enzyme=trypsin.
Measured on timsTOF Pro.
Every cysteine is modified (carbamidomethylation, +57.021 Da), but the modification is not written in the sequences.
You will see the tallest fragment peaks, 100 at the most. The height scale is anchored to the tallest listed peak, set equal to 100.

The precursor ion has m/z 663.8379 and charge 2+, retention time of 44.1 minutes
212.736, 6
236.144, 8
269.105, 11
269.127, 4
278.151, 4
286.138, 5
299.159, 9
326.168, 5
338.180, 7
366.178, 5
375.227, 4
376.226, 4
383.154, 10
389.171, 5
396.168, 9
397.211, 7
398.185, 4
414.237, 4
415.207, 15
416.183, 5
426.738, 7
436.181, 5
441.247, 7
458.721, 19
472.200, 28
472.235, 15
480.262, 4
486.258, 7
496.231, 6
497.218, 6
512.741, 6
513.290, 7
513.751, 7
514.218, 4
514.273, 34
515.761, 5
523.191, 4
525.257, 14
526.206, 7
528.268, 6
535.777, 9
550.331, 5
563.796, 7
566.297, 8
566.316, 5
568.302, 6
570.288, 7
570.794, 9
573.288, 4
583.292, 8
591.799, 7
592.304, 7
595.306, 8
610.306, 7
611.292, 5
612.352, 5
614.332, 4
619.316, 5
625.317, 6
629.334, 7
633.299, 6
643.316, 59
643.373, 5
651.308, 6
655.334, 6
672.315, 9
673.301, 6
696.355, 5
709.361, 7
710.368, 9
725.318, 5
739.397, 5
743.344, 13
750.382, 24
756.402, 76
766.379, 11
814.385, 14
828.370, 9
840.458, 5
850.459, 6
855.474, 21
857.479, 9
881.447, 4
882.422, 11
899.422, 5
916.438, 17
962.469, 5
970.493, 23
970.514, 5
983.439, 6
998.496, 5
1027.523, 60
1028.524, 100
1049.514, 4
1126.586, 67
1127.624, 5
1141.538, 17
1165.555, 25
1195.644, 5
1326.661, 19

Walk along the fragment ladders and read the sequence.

The precursor ion at m/z 663.8379 carries charge 2+, so its neutral mass is 1325.661 Da.

Start at 19.018 (water plus a proton) and follow the y series from the C-terminus:
y2 278.151: +259.133 = possibly K + M (order not shown)
y3 415.207: +137.056 = H
y4 514.273: +99.066 = V
y5 643.316: +129.043 = E
y6 756.402: +113.086 = L/I
y7 855.474: +99.072 = V
y8 970.493: +115.019 = D
y9 1027.523: +57.030 = G
y10 1126.586: +99.063 = V
The last y ion falls 200.08 short of MH+, which corresponds to possibly A + E (order not shown)

The b-ion series, read from the N-terminus, with a start of 1.007 (one proton):
b 472.200: +471.193 = a gap of unknown composition
b 1049.514: +577.314 = a gap of unknown composition
From the end of the b ladder to the whole peptide (MH+, less water): 259.14 = possibly K + M (order not shown)

Together the steps give (200.08 Da)VGDVLEVH(259.133 Da), with each open stretch written as its mass. Mass does not tell L from I, so L stands for either.

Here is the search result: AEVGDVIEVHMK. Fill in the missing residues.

200.08: AE, 200.080 by calculation
259.133: MK, 259.135 by calculation
Whole peptide: calculated 1325.665 Da, measured 1325.661.

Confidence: 0.99
Explained peaks: 278.151 [y2]; 415.207 [y3]; 514.273 [y4]; 643.316 [y5]; 756.402 [y6]; 855.474 [y7]; 970.493 [y8]; 1027.523 [y9]; 1126.586 [y10]; 563.796 [y10^2+]; 472.200 [b5]; 1049.514 [b10]; 525.257 [b10^2+]; 398.185 [y3-NH3]; 625.317 [y5-H2O]; 619.316 [y11-H2O^2+]; 655.334 [precursor-NH3^2+]; 1326.661 [precursor]; 286.138 [EVG internal]; 497.218 [EVHM internal]